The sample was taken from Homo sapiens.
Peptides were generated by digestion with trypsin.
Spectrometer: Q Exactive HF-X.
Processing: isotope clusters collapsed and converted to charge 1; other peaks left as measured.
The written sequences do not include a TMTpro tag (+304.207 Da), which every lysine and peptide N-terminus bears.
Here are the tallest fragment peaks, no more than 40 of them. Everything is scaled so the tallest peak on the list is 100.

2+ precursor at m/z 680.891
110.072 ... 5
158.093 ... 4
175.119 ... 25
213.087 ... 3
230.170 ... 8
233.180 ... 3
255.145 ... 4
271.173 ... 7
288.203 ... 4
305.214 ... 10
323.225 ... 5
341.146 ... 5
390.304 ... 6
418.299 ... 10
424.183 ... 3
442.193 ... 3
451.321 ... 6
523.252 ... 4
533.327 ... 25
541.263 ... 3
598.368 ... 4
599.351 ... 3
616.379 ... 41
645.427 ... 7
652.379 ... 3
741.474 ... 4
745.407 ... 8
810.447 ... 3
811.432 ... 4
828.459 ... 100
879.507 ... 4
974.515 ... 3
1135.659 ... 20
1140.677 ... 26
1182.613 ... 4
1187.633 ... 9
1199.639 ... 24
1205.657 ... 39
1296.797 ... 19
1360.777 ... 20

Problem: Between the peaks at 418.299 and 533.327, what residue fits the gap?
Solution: They sit 115.028 apart, and that matches aspartate (D) (residue mass 115.027).

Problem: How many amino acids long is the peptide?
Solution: It has 9 residues.

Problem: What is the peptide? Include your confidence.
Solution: IDPDQTVIR [0.99]

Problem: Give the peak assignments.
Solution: 828.459 -> y7, 616.379 -> y5, 533.327 -> b2, 175.119 -> y1, 1360.777 -> precursor, 418.299 -> b1, 305.214 -> whole tag, 745.407 -> b4, 390.304 -> a1, 341.146 -> int. PDQ, 288.203 -> y2, 811.432 -> y7-NH3, 598.368 -> y5-H2O, 158.093 -> y1-NH3, 541.263 -> int. PDQTV, 213.087 -> int. DP, 599.351 -> y5-NH3, 974.515 -> b6, 442.193 -> int. PDQT, 810.447 -> y7-H2O

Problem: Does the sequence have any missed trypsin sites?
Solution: It has none.